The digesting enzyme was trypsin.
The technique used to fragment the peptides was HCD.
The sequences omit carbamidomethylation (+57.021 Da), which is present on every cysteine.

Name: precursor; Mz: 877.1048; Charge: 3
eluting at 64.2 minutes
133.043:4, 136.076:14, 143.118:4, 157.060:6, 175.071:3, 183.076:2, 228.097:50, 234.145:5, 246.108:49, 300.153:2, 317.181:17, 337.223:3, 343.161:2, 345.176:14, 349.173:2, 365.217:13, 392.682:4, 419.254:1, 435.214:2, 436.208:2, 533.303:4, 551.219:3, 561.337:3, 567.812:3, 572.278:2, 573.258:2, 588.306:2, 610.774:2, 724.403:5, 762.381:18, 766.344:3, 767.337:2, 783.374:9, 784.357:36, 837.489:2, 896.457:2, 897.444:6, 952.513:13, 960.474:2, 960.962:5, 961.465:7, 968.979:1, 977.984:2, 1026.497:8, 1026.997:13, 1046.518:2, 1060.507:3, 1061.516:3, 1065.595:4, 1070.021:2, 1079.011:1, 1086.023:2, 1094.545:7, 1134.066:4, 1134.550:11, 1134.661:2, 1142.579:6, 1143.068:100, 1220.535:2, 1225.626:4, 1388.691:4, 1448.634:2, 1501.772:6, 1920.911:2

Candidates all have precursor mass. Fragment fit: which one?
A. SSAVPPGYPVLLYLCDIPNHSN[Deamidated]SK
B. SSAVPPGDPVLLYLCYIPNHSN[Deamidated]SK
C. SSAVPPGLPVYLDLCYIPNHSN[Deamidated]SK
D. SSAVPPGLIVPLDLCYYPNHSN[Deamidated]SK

Answer: C, SSAVPPGLPVYLDLCYIPNHSN[Deamidated]SK. The b and y ions that match come to 13 for A, 15 for B, 18 for C and 13 for D.

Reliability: probable
Other candidates: SSAVPPGLPVYLDLCYIPN[Deamidated]HSNSK (unlikely)
Peaks accounted for, assuming the first:
1143.068,y20^2
228.097,b3-H2O
246.108,b3
784.357,y7
317.181,a4
136.076,immonium Y
345.176,b4
365.217,int. AVPP
1134.550,y20-NH3^2
1094.545,y19^2
961.465,y16^2+i
897.444,y8
157.060,b2-H2O
960.962,y16^2
234.145,y2
133.043,immonium C(cam)
1134.066,y20-H2O^2
392.682,y7^2
175.071,b2
766.344,y7-H2O
1061.516,y9+i
551.219,int. PNHSN[Deamidated]
561.337,int. PPGLPV
1060.507,y9
1220.535,y10
573.258,y5
1920.911,y16
1448.634,y12
767.337,y7-NH3
1086.023,y19-NH3^2
610.774,y10^2
588.306,int. PVYLD
436.208,y4
349.173,y3